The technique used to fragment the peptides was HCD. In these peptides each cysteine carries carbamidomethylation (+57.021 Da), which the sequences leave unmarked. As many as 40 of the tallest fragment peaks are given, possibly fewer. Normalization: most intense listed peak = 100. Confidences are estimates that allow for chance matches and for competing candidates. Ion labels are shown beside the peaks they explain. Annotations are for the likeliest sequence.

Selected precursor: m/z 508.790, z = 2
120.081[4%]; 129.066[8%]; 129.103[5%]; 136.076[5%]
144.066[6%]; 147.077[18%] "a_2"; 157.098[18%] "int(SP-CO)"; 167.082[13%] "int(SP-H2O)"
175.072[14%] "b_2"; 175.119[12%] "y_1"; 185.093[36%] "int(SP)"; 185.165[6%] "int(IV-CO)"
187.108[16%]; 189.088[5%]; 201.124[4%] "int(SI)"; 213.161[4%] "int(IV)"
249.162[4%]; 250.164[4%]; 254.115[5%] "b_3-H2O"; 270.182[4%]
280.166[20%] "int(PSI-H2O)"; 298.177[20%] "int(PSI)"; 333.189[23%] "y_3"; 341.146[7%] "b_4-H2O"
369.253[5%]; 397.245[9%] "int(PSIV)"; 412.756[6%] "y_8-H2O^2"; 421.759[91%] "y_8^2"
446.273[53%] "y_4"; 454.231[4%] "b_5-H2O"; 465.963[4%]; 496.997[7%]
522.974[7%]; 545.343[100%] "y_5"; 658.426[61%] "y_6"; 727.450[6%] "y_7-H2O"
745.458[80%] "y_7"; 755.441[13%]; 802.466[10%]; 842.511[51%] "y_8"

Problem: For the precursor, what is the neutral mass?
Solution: 1015.565 Da, the result of (m/z minus 1.00728) times 2.

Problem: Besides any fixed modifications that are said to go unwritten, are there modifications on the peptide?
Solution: Modifications to report: none.

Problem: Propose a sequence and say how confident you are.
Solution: SSPSIVLSAR (prob. 99%)

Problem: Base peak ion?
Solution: The peak at m/z 545.343 comes from y_5, that is, the last 5 residues (VLSAR), charge 1+.

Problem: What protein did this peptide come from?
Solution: Dolichyl-diphosphooligosaccharide--protein glycosyltransferase subunit STT3A (STT3A, P46977), residues 484 to 493.

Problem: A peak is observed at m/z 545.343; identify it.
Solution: The m/z 545.343 peak is y_5, meaning the last 5 residues (VLSAR), charge 1+.